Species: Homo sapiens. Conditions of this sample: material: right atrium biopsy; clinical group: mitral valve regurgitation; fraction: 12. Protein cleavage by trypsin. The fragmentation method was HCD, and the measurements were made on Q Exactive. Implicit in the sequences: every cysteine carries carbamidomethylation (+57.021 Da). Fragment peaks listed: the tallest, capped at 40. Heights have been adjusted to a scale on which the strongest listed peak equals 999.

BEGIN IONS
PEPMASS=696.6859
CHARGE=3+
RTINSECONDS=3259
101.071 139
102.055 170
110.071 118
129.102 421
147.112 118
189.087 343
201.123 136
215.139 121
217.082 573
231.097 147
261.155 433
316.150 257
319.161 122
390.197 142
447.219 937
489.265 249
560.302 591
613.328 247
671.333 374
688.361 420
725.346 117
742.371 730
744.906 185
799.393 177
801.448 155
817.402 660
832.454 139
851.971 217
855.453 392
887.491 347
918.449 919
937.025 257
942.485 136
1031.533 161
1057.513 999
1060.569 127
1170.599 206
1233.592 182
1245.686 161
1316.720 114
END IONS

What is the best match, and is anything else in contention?
#1 KNLQEEISDLTEQLGEGGK (high, 99%)

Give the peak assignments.
101.071 [Imm-Q] | 102.055 [Imm-E] | 129.102 [y1-H2O] | 147.112 [y1] | 201.123 [internal IS] | 215.139 [internal LT] | 231.097 [internal TE] | 261.155 [y3] | 316.150 [internal ISD] | 390.197 [y4] | 447.219 [y5] | 560.302 [y6] | 613.328 [b5] | 671.333 [y7-NH3] | 688.361 [y7] | 725.346 [b6-NH3] | 742.371 [b6] | 799.393 [y8-H2O] | 817.402 [y8] | 855.453 [b7] | 918.449 [y9] | 942.485 [b8] | 1031.533 [y10] | 1057.513 [b9] | 1170.599 [b10] | 1233.592 [y12]